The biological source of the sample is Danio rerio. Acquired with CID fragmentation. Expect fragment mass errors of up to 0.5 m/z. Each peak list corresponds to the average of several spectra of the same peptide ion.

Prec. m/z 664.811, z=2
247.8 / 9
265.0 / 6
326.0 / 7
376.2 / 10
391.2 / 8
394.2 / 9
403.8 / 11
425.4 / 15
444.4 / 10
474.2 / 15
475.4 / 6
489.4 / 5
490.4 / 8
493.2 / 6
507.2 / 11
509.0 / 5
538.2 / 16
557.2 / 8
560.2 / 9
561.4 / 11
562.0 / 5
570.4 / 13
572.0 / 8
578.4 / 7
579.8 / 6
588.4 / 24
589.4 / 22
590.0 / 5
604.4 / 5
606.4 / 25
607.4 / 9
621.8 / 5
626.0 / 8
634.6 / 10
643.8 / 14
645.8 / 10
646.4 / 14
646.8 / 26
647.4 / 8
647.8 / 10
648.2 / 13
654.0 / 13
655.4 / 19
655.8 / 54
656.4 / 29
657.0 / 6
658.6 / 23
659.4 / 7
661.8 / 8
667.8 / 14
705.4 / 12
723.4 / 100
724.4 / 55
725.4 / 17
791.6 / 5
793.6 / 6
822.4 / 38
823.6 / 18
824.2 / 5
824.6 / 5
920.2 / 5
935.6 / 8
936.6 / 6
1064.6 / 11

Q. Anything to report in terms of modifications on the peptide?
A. Yes, as follows: oxidation on M8.

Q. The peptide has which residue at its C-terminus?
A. Arginine [R].

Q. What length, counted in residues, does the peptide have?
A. 11 amino acid residues.

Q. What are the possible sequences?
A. YTELVGQM(ox)TDR (high)

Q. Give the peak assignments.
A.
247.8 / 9 none
265.0 / 6 none
326.0 / 7 none
376.2 / 10 b3-H2O
391.2 / 8 y3
394.2 / 9 b3
403.8 / 11 none
425.4 / 15 none
444.4 / 10 none
474.2 / 15 none
475.4 / 6 none
489.4 / 5 b4-H2O
490.4 / 8 none
493.2 / 6 none
507.2 / 11 b4
509.0 / 5 none
538.2 / 16 y4
557.2 / 8 none
560.2 / 9 none
561.4 / 11 none
562.0 / 5 none
570.4 / 13 none
572.0 / 8 none
578.4 / 7 a5
579.8 / 6 none
588.4 / 24 b5-H2O
589.4 / 22 none
590.0 / 5 none
604.4 / 5 none
606.4 / 25 b5
607.4 / 9 b5 M+1
621.8 / 5 none
626.0 / 8 none
634.6 / 10 none
643.8 / 14 none
645.8 / 10 none
646.4 / 14 none
646.8 / 26 none
647.4 / 8 none
647.8 / 10 none
648.2 / 13 none
654.0 / 13 none
655.4 / 19 none
655.8 / 54 precursor-H2O++
656.4 / 29 none
657.0 / 6 none
658.6 / 23 none
659.4 / 7 none
661.8 / 8 none
667.8 / 14 none
705.4 / 12 none
723.4 / 100 y6
724.4 / 55 y6 M+1
725.4 / 17 none
791.6 / 5 none
793.6 / 6 none
822.4 / 38 y7
823.6 / 18 y7 M+1
824.2 / 5 none
824.6 / 5 none
920.2 / 5 none
935.6 / 8 y8
936.6 / 6 y8 M+1
1064.6 / 11 y9

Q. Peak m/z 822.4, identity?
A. That peak, m/z 822.4, is y7: the last 7 residues (VGQMTDR), charge 1+.

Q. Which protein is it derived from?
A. Desmoplakin-A (dspa, A0A8M2BID5), residues 894 to 904.

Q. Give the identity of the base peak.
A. Assignment for m/z 723.4: y6, i.e. the last 6 residues (GQMTDR), charge 1+.

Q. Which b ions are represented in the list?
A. b3, b4 and b5.